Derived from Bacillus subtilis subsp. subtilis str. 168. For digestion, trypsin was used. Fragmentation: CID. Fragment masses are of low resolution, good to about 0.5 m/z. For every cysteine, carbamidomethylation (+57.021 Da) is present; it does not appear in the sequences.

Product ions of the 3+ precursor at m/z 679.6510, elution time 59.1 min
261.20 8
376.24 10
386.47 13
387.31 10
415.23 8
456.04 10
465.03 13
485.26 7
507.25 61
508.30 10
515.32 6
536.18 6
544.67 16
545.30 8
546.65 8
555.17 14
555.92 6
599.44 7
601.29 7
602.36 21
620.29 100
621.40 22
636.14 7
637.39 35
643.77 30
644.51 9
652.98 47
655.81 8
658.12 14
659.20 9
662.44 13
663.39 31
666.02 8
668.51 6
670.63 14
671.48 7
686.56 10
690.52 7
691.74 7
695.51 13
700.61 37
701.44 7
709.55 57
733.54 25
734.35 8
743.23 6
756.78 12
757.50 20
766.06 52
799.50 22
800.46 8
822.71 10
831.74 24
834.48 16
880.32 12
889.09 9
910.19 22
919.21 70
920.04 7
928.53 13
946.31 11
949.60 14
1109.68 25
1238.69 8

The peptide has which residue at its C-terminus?
The residue is lysine (K).

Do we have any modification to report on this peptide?
The answer is no.

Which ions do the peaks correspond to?
261.20 is y2 +NK, 376.24 is y3 +D, 507.25 is y4 +M, 620.29 is y5 +I, 834.48 is y7 +TL, 949.60 is y8 +D, 1109.68 is y9 +C, 1238.69 is y10 +E, 919.21 is y16^2+, 485.26 is b5, 686.56 is b7 +SN, 799.50 is b8 +I, 928.53 is b9 +E, 465.03 is b9^2+, 652.98 is b12^2+ +CDT, 709.55 is b13^2+ +L, 766.06 is b14^2+ +I, 831.74 is b15^2+ +M, 889.09 is b16^2+ +D, 946.31 is b17^2+ +N, 910.19 is y16-H2O^2+, 456.04 is b9-H2O^2+, 700.61 is b13-H2O^2+, 822.71 is b15-H2O^2+, 602.36 is b11^2+ or y5-H2O, 733.54 is y6 or y12^2+, 508.30 is y4 M+1, 621.40 is y5 M+1, 800.46 is b8 M+1

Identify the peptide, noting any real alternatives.
1) AEGARSNIECDTLIMDNK | 99%

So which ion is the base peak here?
Identity of m/z 620.29: y5 - the last 5 residues (IMDNK), charge 1+.

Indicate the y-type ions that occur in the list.
y2, y3, y4, y5, y7, y8, y9, y10 and y16.

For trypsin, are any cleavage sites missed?
Yes; the enzyme missed 1, after R5.